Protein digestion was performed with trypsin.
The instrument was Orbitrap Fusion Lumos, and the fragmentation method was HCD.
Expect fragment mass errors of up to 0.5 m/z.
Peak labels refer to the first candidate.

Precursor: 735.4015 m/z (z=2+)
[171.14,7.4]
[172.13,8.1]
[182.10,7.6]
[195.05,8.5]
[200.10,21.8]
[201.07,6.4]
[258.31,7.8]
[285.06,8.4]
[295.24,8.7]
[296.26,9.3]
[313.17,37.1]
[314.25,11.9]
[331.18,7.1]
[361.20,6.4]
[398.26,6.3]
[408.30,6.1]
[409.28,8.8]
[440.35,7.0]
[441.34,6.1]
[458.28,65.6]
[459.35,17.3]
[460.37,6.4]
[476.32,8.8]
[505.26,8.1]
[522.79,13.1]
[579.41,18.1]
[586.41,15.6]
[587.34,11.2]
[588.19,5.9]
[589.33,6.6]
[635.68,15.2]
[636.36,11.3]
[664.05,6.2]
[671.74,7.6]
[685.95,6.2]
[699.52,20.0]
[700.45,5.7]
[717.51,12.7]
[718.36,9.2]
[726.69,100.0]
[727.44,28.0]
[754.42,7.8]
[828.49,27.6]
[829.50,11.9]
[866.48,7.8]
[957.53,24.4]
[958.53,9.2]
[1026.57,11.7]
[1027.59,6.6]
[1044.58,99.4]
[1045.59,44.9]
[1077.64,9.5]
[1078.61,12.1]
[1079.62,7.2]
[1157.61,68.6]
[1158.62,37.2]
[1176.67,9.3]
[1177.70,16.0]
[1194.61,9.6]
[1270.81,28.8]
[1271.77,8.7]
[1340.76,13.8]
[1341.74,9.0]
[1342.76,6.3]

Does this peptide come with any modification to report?
No modification to report.

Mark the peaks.
361.20 = y3 +GER, 458.28 = y4 +P, 586.41 = y5 +K, 699.52 = y6 +L, 828.49 = y7 +E, 957.53 = y8 +E, 1044.58 = y9 +S, 522.79 = y9²⁺, 1157.61 = y10 +I, 579.41 = y10²⁺, 1270.81 = y11 +I, 1341.74 = y12 +A, 200.10 = b2 +QA, 313.17 = b3 +I, 440.35 = y4-H2O, 1026.57 = y9-H2O, 182.10 = b2-H2O, 295.24 = b3-H2O, 296.26 = b3-NH3, 408.30 = b4-H2O, 409.28 = b4-NH3, 754.42 = b7-NH3, 866.48 = b8-H2O, 172.13 = a2, 398.26 = a4, 726.69 = p-H2O²⁺, 459.35 = y4 iso1, 700.45 = y6 iso1, 829.50 = y7 iso1, 958.53 = y8 iso1, 1045.59 = y9 iso1, 1158.62 = y10 iso1, 1271.77 = y11 iso1, 1342.76 = y12 iso1

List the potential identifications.
QAIISEELKPGER (confidence 0.99)